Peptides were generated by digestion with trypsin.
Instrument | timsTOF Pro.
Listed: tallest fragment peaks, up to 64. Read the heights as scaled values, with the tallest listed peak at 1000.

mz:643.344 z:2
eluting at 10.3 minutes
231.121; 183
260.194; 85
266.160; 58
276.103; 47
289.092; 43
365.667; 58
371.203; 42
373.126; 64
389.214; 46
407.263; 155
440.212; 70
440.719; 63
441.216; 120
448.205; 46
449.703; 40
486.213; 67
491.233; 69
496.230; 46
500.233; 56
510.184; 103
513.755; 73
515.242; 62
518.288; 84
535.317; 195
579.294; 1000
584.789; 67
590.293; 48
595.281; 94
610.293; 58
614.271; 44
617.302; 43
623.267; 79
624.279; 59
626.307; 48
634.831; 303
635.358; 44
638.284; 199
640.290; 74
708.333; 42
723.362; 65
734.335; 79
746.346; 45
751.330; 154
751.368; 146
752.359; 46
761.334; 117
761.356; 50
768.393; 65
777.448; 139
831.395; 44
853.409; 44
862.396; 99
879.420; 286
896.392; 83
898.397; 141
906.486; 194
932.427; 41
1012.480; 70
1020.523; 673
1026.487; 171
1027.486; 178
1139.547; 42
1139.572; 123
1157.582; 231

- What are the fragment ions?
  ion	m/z
y9++	579.294
y8+	1020.523
precursor-NH3++	634.831
b7+	879.420
y9+	1157.582
b5+	638.284
y4+	535.317
y7+	906.486
b8+ isotope	1027.486
b8+	1026.487
y3+	407.263
b6+	751.368
y6+	777.448
b9+	1139.572
b7-NH3+	862.396
y2+	260.194
y4-NH3+	518.288
b6-NH3+	734.335
b8++	513.755
b7++	440.212
b4-H2O+	491.233
internal NEEI	486.213
b2+	266.160
internal EEIQ	500.233
internal IQF	389.214

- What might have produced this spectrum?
  KHNEEIQFLK
ID confidence: confident
Next best: none close

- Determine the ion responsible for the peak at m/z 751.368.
  The peak at m/z 751.368 comes from b6+, that is, the first 6 residues (KHNEEI), charge 1+.